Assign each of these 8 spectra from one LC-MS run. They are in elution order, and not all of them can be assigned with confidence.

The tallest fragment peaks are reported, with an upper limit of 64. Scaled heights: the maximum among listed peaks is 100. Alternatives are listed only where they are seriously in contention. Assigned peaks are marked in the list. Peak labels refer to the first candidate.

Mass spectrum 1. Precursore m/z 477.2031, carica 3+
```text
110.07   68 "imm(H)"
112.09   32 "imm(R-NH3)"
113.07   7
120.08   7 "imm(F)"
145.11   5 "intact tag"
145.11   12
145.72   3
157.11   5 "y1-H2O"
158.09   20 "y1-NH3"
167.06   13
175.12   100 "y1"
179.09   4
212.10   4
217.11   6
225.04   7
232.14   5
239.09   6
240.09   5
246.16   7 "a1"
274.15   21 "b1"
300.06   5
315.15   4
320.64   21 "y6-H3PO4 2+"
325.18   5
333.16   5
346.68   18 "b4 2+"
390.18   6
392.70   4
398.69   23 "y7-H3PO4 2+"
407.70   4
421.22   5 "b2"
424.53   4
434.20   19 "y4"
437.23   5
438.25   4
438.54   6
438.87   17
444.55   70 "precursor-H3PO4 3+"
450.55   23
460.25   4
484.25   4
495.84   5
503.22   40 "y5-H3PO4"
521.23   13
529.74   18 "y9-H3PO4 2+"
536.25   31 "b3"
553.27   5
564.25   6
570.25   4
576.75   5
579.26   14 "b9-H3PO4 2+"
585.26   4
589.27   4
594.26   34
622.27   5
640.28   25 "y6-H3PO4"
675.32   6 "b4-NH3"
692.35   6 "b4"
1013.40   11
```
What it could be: {"[iTRAQ4plex]-EFDRHS[Phospho]GSDR": 0.98}

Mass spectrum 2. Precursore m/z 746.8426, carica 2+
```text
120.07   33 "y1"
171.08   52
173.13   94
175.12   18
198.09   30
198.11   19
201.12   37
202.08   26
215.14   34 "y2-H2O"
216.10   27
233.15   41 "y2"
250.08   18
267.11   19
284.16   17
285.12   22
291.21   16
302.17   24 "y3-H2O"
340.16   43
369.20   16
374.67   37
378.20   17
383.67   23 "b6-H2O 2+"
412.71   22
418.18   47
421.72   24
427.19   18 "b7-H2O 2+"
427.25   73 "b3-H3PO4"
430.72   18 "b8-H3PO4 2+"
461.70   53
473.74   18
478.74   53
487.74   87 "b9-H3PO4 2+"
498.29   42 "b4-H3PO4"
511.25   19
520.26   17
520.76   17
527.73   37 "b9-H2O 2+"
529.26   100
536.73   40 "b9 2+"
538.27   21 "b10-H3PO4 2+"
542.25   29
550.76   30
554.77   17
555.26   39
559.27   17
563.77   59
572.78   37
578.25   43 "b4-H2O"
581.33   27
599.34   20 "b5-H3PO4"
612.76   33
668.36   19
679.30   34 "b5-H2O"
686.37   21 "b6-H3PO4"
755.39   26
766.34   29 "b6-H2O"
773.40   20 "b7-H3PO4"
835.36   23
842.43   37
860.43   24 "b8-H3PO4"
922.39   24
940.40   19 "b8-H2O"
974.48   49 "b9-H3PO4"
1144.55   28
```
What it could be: {"[iTRAQ4plex]-RGS[Phospho]ATSSSNTSLT": 0.98}

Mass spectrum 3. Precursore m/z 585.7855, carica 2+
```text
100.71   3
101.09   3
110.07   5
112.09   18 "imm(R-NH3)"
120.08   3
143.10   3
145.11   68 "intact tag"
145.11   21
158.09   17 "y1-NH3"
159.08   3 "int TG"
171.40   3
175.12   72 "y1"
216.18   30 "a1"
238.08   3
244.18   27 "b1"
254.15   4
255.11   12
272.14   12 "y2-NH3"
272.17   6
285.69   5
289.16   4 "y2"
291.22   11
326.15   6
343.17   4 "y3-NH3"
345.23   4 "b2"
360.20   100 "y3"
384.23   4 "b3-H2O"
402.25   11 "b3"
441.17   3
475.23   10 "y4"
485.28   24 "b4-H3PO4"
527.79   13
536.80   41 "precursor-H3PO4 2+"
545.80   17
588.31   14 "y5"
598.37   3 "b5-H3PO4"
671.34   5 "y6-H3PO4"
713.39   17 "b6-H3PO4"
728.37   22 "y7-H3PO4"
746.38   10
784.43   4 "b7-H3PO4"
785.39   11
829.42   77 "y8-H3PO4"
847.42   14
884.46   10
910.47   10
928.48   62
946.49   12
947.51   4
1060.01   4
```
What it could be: {"[iTRAQ4plex]-VTGT[Phospho]LDANR": 0.99}

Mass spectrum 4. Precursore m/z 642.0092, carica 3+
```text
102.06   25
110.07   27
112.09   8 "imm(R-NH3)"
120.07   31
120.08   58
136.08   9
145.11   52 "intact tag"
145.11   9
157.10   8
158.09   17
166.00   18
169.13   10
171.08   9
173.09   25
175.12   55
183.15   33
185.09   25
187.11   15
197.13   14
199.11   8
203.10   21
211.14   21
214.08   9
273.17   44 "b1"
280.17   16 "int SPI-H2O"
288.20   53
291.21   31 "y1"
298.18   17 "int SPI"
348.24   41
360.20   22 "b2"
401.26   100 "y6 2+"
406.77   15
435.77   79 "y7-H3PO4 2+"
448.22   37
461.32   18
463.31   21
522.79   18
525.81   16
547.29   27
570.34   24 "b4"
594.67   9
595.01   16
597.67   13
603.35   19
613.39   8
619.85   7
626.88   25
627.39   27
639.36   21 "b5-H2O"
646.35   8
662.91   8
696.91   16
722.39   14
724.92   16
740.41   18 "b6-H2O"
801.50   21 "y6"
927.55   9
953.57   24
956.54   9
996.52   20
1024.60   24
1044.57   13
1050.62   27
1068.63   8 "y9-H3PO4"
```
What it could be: {"[iTRAQ4plex]-QSPISTPTS[Phospho]PGSLRK[iTRAQ4plex]": 0.55, "[iTRAQ4plex]-QSPIS[Phospho]TPTSPGSLRK[iTRAQ4plex]": 0.25, "[iTRAQ4plex]-QSPIST[Phospho]PTSPGSLRK[iTRAQ4plex]": 0.15}
Localization is not certain.

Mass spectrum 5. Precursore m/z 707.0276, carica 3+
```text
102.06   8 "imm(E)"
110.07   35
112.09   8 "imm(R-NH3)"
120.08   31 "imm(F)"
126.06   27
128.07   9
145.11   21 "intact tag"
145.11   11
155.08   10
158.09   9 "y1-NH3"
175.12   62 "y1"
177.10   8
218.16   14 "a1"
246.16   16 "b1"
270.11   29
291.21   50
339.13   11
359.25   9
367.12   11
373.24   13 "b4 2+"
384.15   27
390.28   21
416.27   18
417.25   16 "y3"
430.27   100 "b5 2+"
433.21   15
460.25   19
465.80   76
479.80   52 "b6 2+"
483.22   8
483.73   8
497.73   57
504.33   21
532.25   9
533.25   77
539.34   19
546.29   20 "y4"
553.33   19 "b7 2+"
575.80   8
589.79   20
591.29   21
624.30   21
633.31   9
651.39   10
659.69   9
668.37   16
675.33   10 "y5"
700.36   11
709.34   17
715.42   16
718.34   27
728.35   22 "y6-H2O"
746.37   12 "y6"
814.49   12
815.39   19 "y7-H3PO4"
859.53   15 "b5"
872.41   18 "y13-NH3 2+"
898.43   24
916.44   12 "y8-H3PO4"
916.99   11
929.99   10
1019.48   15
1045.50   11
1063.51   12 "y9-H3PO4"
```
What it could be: {"[iTRAQ4plex]-TLNK[iTRAQ4plex]NVFTS[Phospho]AEELER": 0.95}

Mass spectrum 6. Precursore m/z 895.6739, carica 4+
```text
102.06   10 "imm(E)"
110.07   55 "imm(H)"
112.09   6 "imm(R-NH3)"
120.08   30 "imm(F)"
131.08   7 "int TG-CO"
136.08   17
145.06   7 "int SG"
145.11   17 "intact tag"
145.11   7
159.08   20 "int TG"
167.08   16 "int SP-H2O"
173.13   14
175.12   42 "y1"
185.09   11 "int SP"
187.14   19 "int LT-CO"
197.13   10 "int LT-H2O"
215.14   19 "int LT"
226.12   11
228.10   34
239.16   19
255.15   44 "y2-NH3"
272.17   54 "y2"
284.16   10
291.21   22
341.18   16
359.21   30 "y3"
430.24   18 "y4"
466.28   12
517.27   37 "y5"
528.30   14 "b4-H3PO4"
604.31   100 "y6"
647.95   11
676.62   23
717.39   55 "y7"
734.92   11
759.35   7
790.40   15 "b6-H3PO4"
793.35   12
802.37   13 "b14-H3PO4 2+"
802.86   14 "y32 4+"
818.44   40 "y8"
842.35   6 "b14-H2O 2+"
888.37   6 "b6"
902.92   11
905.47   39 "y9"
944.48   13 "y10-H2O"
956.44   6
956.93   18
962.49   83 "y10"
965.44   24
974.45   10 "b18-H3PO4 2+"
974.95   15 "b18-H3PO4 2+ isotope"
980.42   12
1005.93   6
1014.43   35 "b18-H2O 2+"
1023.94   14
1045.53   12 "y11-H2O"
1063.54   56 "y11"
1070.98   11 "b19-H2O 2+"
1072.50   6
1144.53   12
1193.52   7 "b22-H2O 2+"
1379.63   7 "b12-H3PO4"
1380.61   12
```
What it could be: {"[iTRAQ4plex]-ARSS[Phospho]FDSSTAENHSLSGSLTGSLTGSTLSSASPR": 0.45, "[iTRAQ4plex]-ARS[Phospho]SFDSSTAENHSLSGSLTGSLTGSTLSSASPR": 0.40, "something unlisted": 0.15}
Localization is not certain.

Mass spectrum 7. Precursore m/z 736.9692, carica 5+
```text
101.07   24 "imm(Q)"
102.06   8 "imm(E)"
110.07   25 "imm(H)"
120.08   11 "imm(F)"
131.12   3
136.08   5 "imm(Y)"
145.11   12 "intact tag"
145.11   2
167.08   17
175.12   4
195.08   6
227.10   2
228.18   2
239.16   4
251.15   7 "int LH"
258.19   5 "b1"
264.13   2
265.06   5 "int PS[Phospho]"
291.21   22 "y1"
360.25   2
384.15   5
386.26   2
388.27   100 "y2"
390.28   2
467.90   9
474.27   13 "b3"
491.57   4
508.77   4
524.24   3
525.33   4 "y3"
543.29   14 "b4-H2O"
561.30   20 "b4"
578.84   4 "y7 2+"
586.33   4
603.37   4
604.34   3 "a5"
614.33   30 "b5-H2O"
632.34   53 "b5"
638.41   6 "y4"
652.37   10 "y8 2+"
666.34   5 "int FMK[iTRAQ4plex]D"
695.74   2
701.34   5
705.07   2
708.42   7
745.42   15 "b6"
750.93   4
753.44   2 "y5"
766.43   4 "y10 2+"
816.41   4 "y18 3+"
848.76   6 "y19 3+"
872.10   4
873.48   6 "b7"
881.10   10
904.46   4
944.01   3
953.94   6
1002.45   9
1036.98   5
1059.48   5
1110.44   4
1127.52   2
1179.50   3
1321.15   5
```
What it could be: {"[iTRAQ4plex]-ISESALQPS[Phospho]PPPRGDYDDEVFMK[iTRAQ4plex]DLHPK[iTRAQ4plex]": 0.85, "[iTRAQ4plex]-ISESALQPSPPPRGDY[Phospho]DDEVFMK[iTRAQ4plex]DLHPK[iTRAQ4plex]": 0.10}
Localization is not certain.

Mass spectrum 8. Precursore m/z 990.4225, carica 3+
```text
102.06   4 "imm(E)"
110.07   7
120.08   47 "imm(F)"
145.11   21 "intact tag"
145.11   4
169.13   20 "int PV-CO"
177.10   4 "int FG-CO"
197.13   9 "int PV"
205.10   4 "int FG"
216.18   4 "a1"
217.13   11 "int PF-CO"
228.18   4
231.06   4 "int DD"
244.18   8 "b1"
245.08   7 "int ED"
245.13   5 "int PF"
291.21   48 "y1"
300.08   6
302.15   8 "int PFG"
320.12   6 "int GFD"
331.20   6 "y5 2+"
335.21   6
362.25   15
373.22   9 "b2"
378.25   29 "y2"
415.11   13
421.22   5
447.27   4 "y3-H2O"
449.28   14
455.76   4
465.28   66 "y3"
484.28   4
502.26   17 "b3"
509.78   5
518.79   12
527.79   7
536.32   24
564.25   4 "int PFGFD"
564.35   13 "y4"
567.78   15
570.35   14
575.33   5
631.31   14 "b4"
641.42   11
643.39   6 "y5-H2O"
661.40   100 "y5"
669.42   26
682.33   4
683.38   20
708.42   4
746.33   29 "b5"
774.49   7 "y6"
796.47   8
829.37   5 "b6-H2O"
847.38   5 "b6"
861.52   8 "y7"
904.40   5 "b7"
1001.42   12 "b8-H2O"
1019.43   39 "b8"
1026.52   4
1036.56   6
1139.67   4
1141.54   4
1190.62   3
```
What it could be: {"[iTRAQ4plex]-VEEEDTGDPFGFDS[Phospho]DDESLPVSSK[iTRAQ4plex]": 0.85, "something unlisted": 0.15}

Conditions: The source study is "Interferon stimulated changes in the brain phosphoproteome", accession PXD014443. Species sampled: Mus musculus. The sample: material: primary astrocytes; extract: singly phosphorylated peptides; fraction: 2. The proteins had been digested by trypsin. Analysis was carried out on Q Exactive.